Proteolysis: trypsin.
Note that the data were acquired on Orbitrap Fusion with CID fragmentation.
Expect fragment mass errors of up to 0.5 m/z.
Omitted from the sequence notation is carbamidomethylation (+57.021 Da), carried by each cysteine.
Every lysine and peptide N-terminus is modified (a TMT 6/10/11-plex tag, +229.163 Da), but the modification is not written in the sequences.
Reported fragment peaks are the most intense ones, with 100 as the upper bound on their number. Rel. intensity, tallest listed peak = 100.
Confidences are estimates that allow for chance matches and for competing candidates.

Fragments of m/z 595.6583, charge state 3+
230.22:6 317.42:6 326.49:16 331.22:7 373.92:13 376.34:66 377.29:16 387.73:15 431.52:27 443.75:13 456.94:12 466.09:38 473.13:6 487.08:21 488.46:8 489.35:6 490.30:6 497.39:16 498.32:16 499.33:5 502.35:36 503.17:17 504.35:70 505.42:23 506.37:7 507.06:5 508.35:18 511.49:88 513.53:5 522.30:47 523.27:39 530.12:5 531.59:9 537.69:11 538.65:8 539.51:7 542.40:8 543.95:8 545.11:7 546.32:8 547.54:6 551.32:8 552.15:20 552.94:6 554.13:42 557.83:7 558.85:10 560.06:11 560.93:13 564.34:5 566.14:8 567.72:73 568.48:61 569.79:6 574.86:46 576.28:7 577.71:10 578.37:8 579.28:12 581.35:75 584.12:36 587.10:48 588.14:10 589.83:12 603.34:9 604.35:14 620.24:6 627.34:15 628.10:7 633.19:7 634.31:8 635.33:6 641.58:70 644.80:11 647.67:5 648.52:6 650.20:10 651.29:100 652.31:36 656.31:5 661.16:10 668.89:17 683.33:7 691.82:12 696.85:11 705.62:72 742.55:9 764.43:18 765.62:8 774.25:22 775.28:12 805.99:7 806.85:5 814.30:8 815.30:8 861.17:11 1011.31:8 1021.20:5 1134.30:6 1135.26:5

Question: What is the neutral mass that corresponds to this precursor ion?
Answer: From (m/z − 1.00728) × 3 we get 1783.953 Da.

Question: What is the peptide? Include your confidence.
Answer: MHYISCIFQK - 99%

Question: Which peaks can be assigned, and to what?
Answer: b3 2+ (331.22) | y1 (376.34) | y1 iso1 (377.29) | b4 2+ (387.73) | b5 2+ (431.52) | b2 (498.32) | b2 iso1 (499.33) | b6-H2O 2+ (502.35) | y2 (504.35) | y2 iso1 (505.42) | b6 2+ (511.49) | b7-H2O 2+ (558.85) | b7 2+ (567.72) | p-H2O 3+ (589.83) | y3-NH3 (634.31) | b8 2+ (641.58) | y8 2+ (644.80) | y3 (651.29) | y3 iso1 (652.31) | b3 (661.16) | b9 2+ (705.62) | y4 (764.43) | y4 iso1 (765.62) | b4 (774.25) | b4 iso1 (775.28) | y6 (1011.31)

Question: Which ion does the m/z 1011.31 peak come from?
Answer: For m/z 1011.31, the assignment is y6: the last 6 residues (SCIFQK), charge 1+.

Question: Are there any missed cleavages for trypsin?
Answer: Missed cleavages: none.